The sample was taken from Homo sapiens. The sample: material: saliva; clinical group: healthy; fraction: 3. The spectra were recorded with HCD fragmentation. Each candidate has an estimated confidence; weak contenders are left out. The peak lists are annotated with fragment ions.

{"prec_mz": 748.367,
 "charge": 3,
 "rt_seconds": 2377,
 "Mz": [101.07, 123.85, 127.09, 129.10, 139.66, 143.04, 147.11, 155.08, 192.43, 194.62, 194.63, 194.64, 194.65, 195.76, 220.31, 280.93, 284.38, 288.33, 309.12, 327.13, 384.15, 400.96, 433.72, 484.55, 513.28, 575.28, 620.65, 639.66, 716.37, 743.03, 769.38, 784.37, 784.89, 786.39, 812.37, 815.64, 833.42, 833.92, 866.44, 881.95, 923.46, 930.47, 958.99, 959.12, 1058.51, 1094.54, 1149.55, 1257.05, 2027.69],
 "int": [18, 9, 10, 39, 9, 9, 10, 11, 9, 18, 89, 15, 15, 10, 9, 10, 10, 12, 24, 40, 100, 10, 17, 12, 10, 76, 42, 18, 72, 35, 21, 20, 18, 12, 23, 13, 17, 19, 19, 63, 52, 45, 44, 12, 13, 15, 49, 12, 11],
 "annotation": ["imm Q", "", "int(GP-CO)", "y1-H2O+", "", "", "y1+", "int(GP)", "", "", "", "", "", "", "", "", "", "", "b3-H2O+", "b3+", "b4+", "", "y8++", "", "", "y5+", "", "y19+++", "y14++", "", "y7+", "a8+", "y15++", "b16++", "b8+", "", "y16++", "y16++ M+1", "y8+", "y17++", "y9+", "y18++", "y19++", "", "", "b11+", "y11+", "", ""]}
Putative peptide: (-17.03)-QSQGPPPHPGKPEGPPPQEGNK
Confidence: 99%
Not ruled out: none close
Matched intensity: 68%